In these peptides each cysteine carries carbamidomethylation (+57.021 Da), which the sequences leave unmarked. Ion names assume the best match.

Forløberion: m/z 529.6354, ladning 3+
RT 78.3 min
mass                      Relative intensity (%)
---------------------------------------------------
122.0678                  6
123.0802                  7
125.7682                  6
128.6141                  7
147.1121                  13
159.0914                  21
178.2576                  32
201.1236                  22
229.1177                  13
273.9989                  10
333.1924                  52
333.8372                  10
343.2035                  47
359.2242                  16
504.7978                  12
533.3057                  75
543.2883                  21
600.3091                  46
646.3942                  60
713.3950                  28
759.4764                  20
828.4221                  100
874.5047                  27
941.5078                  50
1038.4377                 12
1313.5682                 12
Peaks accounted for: b8 (828.42); y4 (533.31); y5 (646.39); y2 (333.19); b9 (941.51); b6 (600.31); b7 (713.40); y7 (874.50); int(IS) (201.12); b5 (543.29); imm. W (159.09); y6 (759.48); int(LD) (229.12); y1 (147.11)
Proposed peptides: {"GTRLDGLDLISIWK": "99%"}
Theoretical neutral mass: 1585.8828 Da | Intensity explained: 75% | Bond coverage: 8 of 13 | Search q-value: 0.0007 | Precursor neutral mass: 1585.884 Da

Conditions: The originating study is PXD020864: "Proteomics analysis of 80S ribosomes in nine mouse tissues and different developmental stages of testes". The sample was taken from Mus musculus. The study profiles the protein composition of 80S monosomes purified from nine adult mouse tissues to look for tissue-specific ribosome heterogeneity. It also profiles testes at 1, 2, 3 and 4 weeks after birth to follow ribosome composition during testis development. Experimental condition: material: kidney; time: adult; extract: 80S ribosome (monosome) proteins. Proteins were cut into peptides with trypsin. Note that the data were acquired on Orbitrap Fusion Lumos with HCD fragmentation.